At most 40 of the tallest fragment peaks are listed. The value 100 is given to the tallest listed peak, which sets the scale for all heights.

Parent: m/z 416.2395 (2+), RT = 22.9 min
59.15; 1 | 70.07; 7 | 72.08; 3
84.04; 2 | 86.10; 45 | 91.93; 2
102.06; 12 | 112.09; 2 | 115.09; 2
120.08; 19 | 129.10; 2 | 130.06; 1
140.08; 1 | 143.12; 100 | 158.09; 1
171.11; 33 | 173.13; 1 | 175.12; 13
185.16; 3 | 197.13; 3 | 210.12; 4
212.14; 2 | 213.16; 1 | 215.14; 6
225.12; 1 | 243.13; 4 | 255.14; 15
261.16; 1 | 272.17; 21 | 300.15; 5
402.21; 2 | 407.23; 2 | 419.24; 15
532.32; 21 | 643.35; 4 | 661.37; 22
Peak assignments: 175.12 [y1+] | 272.17 [y2+] | 419.24 [y3+] | 532.32 [y4+] | 661.37 [y5+] | 171.11 [b2+] | 300.15 [b3+] | 158.09 [y1-NH3+] | 255.14 [y2-NH3+] | 402.21 [y3-NH3+] | 643.35 [y5-H2O+] | 143.12 [a2+] | 407.23 [parent-H2O++] | 215.14 [internal LE-CO] | 225.12 [internal LE-H2O] | 243.13 [internal LE] | 70.07 [Imm-P] | 84.04 [Imm-E-H2O] | 86.10 [Imm-L/I] | 102.06 [Imm-E] | 112.09 [Imm-R-NH3] | 120.08 [Imm-F]
Putative peptide: GLELFPR
Certainty: 0.99
Could also be: none in contention
PTMs: none
Molecular formula: C39H62N10O10
Calculated monoisotopic mass: 830.4650 Da
Matched intensity: 93%
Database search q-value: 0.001
Organism: Acetivibrio thermocellus
Order taken from the database: G1-L2

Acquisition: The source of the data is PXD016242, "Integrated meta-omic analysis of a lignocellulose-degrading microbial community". The sample: organism: SEM1b microbial consortium (Ruminiclostridium thermocellum, Coprothermobacter proteolyticus, Methanothermobacter thermautotrophicus and others); material: cells from culture; medium: spruce cellulose medium; time: 18 h. Digestion was done with trypsin. Fragment spectra were generated by HCD and measured on Q Exactive.